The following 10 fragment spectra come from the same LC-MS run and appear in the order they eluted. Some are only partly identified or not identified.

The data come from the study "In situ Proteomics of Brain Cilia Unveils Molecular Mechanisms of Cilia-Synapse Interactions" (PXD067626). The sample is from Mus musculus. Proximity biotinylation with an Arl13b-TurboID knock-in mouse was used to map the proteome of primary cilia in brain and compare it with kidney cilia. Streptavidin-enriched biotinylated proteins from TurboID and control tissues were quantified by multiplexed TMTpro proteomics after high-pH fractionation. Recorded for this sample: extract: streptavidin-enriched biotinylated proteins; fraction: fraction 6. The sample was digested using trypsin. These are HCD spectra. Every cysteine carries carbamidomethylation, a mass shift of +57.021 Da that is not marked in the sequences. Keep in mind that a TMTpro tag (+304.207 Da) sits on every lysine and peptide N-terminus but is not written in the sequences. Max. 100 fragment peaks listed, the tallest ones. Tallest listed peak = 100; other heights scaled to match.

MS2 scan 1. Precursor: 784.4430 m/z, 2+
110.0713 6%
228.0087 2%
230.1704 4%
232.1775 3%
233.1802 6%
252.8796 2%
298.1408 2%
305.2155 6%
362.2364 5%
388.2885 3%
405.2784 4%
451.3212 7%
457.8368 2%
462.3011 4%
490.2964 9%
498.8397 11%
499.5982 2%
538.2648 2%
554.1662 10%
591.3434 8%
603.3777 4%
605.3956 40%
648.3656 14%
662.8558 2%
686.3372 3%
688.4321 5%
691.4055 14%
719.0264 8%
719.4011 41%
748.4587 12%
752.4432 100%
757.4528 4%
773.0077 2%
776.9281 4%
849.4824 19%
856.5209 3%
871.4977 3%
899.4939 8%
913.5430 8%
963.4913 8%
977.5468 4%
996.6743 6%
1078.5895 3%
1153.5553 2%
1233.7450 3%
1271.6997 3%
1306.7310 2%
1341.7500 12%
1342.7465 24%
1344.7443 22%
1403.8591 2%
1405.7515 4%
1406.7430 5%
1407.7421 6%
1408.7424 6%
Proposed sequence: GQTGAPM(+15.99)PGK
P(correct): 60%
Lower-ranked matches: GQTGAP(+15.99)MPGK (prob. 15%)
Annotation, taking the likeliest candidate: 305.22 = whole tag | 362.24 = b1 | 451.32 = y1 | 462.30 = a2 | 490.30 = b2 | 591.34 = b3 | 605.40 = y3 | 648.37 = b4 | 688.43 = y4-CH4SO | 691.41 = a5 | 719.40 = b5 | 752.44 = parent-CH4SO(2+) | 849.48 = y5 | 856.52 = y6-CH4SO | 899.49 = b7-CH4SO | 913.54 = y7-CH4SO | 963.49 = b7 | 977.55 = y7 | 1078.59 = y8

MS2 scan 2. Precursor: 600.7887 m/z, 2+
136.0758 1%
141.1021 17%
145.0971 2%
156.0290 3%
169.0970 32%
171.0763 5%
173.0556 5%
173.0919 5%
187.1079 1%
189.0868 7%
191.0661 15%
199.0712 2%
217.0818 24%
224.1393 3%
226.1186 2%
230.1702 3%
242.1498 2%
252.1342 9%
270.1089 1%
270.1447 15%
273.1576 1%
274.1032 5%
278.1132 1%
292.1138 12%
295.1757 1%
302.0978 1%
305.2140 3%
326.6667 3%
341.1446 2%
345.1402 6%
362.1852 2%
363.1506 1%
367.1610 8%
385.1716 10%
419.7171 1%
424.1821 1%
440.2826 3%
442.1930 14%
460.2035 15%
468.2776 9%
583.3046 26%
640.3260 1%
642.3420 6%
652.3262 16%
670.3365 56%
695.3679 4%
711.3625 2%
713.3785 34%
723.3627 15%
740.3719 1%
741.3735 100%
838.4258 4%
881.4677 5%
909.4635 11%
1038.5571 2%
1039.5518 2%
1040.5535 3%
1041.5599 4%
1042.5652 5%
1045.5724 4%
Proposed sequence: YDSAPATDG
P(correct): 99%
Modified residues: only the fixed ones
Matched intensity: 87%
Bond coverage: 7 of 8
Annotation: 136.08 = imm Y | 141.10 = int AP-CO | 145.10 = int AT-CO | 169.10 = int AP | 173.06 = y2-H2O | 173.09 = int AT | 189.09 = int TD-CO | 191.07 = y2 | 199.07 = int TD-H2O | 217.08 = int TD | 252.13 = int PAT-H2O | 270.14 = int PAT | 274.10 = y3-H2O | 292.11 = y3 | 305.21 = whole tag | 345.14 = y4-H2O | 363.15 = y4 | 385.17 = int PATD | 440.28 = a1 | 442.19 = y5-H2O | 460.20 = y5 | 468.28 = b1 | 583.30 = b2 | 642.34 = a3 | 652.33 = b3-H2O | 670.34 = b3 | 713.38 = a4 | 723.36 = b4-H2O | 741.37 = b4 | 838.43 = b5 | 881.47 = a6 | 909.46 = b6

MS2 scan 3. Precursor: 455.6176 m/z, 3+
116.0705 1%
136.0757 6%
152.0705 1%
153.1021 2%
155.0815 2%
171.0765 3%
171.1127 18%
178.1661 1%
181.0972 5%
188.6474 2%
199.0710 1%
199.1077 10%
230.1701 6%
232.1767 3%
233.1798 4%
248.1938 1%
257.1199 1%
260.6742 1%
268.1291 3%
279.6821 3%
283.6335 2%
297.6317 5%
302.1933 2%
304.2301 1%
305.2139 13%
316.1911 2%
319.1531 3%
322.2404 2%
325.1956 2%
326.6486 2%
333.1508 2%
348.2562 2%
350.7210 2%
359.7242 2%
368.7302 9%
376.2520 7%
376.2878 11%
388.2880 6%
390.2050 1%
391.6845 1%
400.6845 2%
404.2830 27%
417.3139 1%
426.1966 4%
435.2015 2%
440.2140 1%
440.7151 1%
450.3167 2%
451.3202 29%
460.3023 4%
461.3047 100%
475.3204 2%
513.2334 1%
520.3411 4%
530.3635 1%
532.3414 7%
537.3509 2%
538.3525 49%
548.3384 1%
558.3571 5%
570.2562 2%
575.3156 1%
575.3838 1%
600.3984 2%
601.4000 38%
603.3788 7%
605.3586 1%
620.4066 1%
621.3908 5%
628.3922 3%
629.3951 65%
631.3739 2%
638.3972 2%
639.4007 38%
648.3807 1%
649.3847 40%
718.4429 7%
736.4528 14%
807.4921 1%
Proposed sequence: VGPAPTSK
P(correct): 99%
Modified residues: only the fixed ones
Matched intensity: 72%
Bond coverage: 7 of 7
Annotation: 155.08 = int GP | 171.11 = int PT-CO | 181.10 = int PT-H2O | 199.11 = int PT | 260.67 = y2-H2O(2+) | 305.21 = whole tag | 359.72 = y4-H2O(2+) | 368.73 = y4(2+) | 376.29 = a1 | 404.28 = b1 | 451.32 = y1 | 461.30 = b2 | 520.34 = y2-H2O | 530.36 = a3 | 538.35 = y2 | 558.36 = b3 | 601.40 = a4 | 621.39 = y3-H2O | 629.40 = b4 | 639.40 = y3 | 718.44 = y4-H2O | 736.45 = y4 | 807.49 = y5

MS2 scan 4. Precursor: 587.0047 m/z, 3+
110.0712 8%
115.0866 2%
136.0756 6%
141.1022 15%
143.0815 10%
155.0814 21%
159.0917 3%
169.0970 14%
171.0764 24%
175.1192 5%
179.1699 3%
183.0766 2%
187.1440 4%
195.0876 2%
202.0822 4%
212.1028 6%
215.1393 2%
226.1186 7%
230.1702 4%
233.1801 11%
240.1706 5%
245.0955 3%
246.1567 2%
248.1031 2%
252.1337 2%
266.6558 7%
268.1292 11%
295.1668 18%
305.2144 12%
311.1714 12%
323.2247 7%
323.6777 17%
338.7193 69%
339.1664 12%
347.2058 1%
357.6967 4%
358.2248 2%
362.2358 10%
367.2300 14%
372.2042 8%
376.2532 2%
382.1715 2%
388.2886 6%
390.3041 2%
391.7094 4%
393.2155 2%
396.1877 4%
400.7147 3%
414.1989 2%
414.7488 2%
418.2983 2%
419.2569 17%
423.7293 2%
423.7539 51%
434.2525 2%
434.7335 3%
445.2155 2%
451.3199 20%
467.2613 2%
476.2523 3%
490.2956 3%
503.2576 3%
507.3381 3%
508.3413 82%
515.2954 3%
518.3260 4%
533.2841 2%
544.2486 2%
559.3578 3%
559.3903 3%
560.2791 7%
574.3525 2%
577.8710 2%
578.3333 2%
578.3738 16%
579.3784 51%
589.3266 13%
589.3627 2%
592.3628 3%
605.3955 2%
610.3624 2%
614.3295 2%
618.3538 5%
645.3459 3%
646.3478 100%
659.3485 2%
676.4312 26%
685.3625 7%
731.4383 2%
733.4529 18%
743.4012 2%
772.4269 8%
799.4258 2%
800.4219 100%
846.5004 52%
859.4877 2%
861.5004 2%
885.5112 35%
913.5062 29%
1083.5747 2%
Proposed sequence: GGP(+15.99)GGPGLP(+15.99)GPAGK
P(correct): 75%
Annotation: 141.10 = int PA-CO | 143.08 = int GP(+15.99)-CO | 155.08 = int GP | 169.10 = int PA | 171.08 = int GP(+15.99) | 212.10 = int GGP | 226.12 = int GPA | 268.13 = int P(+15.99)GP | 305.21 = whole tag | 338.72 = y4(2+) | 339.17 = int P(+15.99)GPA | 362.24 = b1 | 367.23 = y5(2+) | 382.17 = int P(+15.99)GGPG | 396.19 = int P(+15.99)GPAG | 419.26 = b2 | 423.75 = y6(2+) | 451.32 = y1 | 508.34 = y2 | 579.38 = y3 | 589.33 = b4 | 618.35 = a5 | 646.35 = b5 | 676.43 = y4 | 733.45 = y5 | 743.40 = b6 | 772.43 = a7 | 800.42 = b7 | 846.50 = y6 | 885.51 = a8 | 913.51 = b8 | 1083.57 = b10

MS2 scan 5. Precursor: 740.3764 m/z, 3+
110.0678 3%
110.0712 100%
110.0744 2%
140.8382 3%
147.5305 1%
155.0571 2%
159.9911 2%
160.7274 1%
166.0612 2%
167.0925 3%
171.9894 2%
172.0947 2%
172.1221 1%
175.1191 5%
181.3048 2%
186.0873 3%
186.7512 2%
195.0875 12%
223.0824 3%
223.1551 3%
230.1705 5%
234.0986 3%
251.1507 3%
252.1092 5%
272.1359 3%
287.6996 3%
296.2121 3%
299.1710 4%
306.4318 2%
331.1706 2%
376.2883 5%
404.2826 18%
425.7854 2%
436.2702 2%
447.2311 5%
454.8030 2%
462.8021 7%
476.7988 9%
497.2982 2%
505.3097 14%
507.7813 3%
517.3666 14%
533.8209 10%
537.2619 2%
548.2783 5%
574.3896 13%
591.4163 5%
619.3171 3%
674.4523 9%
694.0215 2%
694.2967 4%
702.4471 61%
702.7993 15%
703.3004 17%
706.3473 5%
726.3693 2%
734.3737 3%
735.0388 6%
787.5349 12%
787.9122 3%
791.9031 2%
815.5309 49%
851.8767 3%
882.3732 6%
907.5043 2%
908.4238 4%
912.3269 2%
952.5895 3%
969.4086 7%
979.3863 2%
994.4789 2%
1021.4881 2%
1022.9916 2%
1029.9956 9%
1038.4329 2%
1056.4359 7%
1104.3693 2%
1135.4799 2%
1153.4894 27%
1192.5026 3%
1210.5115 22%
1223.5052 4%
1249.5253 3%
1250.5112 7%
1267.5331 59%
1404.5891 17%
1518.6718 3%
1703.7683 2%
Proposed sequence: not identified

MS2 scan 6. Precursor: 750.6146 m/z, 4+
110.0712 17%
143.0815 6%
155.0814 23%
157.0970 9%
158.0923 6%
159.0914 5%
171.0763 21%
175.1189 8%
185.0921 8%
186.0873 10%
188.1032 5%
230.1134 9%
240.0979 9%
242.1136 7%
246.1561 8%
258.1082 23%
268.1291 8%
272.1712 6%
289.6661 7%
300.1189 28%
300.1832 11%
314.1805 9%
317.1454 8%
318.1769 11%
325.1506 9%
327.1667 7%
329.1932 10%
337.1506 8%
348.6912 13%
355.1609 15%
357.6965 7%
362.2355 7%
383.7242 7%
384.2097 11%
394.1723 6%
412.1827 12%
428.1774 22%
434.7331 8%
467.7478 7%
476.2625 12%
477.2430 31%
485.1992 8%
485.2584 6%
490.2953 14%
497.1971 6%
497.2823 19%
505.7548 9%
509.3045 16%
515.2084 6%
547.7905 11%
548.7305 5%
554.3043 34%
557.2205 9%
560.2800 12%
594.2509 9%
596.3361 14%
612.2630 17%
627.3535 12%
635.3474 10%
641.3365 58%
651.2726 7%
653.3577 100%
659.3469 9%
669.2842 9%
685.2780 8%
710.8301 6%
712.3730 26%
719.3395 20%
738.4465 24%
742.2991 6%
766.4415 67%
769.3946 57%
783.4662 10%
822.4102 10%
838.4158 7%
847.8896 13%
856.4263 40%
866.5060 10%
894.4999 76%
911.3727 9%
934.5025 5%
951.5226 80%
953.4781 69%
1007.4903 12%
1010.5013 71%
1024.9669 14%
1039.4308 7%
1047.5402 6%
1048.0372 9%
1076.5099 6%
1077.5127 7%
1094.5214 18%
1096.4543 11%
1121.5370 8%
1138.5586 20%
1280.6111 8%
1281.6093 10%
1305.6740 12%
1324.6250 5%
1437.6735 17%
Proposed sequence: GFSGLQGPP(+15.99)GSP(+15.99)GSP(+15.99)GEQGPSGASGPAGPR
P(correct): 60%
Lower-ranked matches: GFSGLQGP(+15.99)PGSP(+15.99)GSP(+15.99)GEQGPSGASGPAGPR (prob. 10%)
Annotation, taking the likeliest candidate: 143.08 = int P(+15.99)G-CO | 155.08 = int GP | 157.10 = int PS-CO | 158.09 = y1-NH3 | 171.08 = int P(+15.99)G | 175.12 = y1 | 185.09 = int PS | 186.09 = int QG | 230.11 = int EQ-CO | 240.10 = int EQ-H2O | 242.11 = int GPS | 258.11 = int EQ | 268.13 = int GPP(+15.99) | 272.17 = y2 | 300.12 = int P(+15.99)GE | 325.15 = int GPP(+15.99)G | 329.19 = y3 | 355.16 = int PP(+15.99)GS | 362.24 = b1 | 412.18 = int EQGP | 428.18 = int P(+15.99)GEQ | 477.24 = y11(2+) | 485.20 = int P(+15.99)GEQG | 497.28 = y5 | 505.75 = y12(2+) | 509.30 = b2 | 515.21 = int P(+15.99)GSP(+15.99)GS | 554.30 = y6 | 557.22 = int P(+15.99)GSP(+15.99)GE | 596.34 = b3 | 635.35 = b4-H2O | 641.34 = y7 | 653.36 = b4 | 710.83 = y16-NH3(2+) | 712.37 = y8 | 719.34 = y16(2+) | 738.45 = a5 | 766.44 = b5 | 769.39 = y9 | 838.42 = y10-H2O | 847.89 = y19(2+) | 856.43 = y10 | 866.51 = a6 | 894.50 = b6 | 934.50 = b7-NH3 | 951.52 = b7 | 953.48 = y11 | 1010.50 = y12 | 1024.97 = y23(2+) | 1121.54 = y13-NH3 | 1138.56 = y13 | 1305.67 = b11 | 1324.63 = y15 | 1437.67 = y16

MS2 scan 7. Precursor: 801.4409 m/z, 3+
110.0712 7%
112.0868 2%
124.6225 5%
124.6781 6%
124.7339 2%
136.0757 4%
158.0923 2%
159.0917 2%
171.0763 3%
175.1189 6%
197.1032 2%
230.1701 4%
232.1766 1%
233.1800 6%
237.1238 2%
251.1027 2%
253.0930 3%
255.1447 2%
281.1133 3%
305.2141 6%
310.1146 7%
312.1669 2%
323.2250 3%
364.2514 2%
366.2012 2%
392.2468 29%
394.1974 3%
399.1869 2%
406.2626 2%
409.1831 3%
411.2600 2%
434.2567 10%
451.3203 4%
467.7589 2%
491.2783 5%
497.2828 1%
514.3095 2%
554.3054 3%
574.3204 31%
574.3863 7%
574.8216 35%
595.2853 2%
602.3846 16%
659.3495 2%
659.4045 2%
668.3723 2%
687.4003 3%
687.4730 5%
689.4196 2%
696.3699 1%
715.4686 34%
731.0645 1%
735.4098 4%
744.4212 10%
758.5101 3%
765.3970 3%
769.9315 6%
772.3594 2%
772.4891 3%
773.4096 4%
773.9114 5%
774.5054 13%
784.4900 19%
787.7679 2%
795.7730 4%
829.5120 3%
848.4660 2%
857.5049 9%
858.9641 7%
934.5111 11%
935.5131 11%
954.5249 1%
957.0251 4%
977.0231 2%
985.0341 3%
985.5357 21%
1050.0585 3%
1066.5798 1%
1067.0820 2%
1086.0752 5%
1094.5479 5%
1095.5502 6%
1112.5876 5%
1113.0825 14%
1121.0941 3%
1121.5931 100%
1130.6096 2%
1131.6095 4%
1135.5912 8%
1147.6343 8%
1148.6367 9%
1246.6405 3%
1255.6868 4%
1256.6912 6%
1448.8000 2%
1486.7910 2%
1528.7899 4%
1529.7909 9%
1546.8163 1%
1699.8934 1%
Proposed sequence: EGPVGLP(+15.99)GIDGRP(+15.99)GPIGPAGPR
P(correct): 30%
Annotation: 112.09 = imm R-NH3 | 158.09 = y1-NH3 | 175.12 = y1 | 255.14 = y2-NH3 | 305.21 = whole tag | 312.17 = y3-NH3 | 406.26 = a1 | 434.26 = b1 | 467.76 = y10(2+) | 491.28 = b2 | 497.28 = y5 | 554.31 = y6 | 574.32 = y12(2+) | 574.82 = y12(2+)+i | 659.40 = a4 | 687.40 = b4 | 744.42 = b5 | 773.41 = y16(2+) | 773.91 = y16(2+)+i | 795.77 = parent-NH3(3+) | 829.51 = a6 | 857.50 = b6 | 934.51 = y10 | 935.51 = y10+i | 985.03 = y21(2+) | 1130.61 = y12-NH3 | 1147.63 = y12 | 1148.64 = y12+i | 1255.69 = b10 | 1256.69 = b10+i | 1528.79 = y16-NH3

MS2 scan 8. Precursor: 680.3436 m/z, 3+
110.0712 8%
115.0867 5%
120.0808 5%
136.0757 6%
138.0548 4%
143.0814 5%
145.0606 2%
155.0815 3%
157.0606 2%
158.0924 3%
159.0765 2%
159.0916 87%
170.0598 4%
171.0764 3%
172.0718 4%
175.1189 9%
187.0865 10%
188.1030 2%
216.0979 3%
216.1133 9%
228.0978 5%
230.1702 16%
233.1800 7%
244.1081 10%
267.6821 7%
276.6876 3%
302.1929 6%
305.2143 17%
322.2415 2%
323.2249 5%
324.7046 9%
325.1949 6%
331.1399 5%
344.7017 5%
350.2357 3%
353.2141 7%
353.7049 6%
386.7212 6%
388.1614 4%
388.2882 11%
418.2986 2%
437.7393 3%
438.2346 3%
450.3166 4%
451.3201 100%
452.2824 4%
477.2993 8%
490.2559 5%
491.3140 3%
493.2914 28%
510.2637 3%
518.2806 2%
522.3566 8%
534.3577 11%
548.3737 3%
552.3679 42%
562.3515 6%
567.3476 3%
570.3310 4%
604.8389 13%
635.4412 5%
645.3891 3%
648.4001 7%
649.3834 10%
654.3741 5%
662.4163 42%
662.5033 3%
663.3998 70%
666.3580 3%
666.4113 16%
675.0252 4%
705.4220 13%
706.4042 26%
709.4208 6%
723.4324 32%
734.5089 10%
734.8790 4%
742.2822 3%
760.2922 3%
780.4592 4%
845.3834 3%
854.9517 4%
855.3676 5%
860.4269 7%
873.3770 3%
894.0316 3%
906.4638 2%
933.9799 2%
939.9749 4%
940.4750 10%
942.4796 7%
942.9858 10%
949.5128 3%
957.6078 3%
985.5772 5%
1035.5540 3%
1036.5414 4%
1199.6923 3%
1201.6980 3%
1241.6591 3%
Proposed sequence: FGTCSQ(+0.98)LCNNTK
P(correct): 85%
Lower-ranked matches: FGTCSQLCN(+0.98)NTK (prob. 5%)
Modified residues: deamidation on Q6
Matched intensity: 27%
Bond coverage: 5 of 11
Annotation, taking the likeliest candidate: 120.08 = imm F | 267.68 = y2-H2O(2+) | 276.69 = y2(2+) | 305.21 = whole tag | 324.70 = y3-H2O(2+) | 325.19 = y3-NH3(2+) | 451.32 = y1 | 452.28 = b1 | 518.28 = y6-H2O(2+) | 534.36 = y2-H2O | 552.37 = y2 | 648.40 = y3-H2O | 649.38 = y3-NH3 | 666.41 = y3 | 780.46 = y4 | 1035.55 = y6-H2O | 1036.54 = y6-NH3

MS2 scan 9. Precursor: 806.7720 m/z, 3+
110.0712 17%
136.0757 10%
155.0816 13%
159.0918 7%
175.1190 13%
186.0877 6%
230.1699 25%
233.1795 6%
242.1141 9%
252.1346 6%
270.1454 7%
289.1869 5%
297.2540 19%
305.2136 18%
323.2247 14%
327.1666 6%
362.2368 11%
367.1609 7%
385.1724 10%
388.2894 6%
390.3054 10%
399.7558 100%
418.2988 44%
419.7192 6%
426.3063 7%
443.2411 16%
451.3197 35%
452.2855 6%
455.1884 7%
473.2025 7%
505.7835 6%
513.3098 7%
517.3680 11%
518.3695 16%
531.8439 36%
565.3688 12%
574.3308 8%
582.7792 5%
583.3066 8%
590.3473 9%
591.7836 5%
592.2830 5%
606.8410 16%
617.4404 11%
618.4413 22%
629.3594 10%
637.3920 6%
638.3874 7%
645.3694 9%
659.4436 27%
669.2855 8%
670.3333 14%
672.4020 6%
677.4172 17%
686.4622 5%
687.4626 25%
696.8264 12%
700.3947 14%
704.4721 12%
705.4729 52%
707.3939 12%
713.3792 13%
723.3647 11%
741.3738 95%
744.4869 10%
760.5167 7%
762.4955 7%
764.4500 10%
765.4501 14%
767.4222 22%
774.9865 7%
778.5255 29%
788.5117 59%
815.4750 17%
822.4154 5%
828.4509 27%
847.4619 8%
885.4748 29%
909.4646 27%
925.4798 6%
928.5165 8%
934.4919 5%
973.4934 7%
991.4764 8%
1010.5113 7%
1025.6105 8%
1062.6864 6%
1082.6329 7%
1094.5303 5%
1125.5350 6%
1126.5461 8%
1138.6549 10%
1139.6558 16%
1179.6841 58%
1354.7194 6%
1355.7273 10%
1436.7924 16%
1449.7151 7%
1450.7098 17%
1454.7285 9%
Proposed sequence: GPP(+15.99)GAQGPP(+15.99)GSPGPLGIAGLTGAR
P(correct): 70%
Annotation: 175.12 = y1 | 305.21 = whole tag | 362.24 = b1 | 513.31 = y11(2+) | 574.33 = y6 | 590.35 = y13(2+) | 629.36 = b4 | 645.37 = y7 | 672.40 = a5 | 700.39 = b5 | 767.42 = y17(2+) | 815.48 = y9 | 828.45 = b6 | 885.47 = b7 | 1025.61 = y11 | 1082.63 = y12 | 1179.68 = y13 | 1436.79 = y16

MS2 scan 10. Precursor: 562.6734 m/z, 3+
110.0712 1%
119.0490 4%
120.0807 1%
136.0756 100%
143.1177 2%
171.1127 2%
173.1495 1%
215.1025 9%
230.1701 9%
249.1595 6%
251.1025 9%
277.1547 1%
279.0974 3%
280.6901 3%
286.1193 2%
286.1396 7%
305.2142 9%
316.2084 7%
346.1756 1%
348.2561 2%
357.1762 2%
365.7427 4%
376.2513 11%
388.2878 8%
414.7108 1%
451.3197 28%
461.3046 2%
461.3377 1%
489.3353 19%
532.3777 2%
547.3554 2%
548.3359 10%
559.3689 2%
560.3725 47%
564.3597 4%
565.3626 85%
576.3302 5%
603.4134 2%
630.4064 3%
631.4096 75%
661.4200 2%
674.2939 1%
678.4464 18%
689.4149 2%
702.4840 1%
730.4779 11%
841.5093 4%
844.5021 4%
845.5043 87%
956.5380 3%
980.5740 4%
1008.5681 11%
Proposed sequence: ALAAVDYINK
P(correct): 99%
Modified residues: only the fixed ones
Matched intensity: 89%
Bond coverage: 9 of 9
Annotation: 136.08 = imm Y | 143.12 = int AV-CO | 171.11 = int AV | 215.10 = int VD | 249.16 = int YI-CO | 251.10 = int DY-CO | 277.15 = int YI | 279.10 = int DY | 286.14 = int AVD | 305.21 = whole tag | 348.26 = a1 | 357.18 = int AAVD | 376.25 = b1 | 451.32 = y1 | 461.34 = a2 | 489.34 = b2 | 532.38 = a3 | 547.36 = y2-H2O | 548.34 = y2-NH3 | 560.37 = b3 | 565.36 = y2 | 603.41 = a4 | 631.41 = b4 | 661.42 = y3-NH3 | 678.45 = y3 | 702.48 = a5 | 730.48 = b5 | 841.51 = y4 | 845.50 = b6 | 956.54 = y5 | 980.57 = a7 | 1008.57 = b7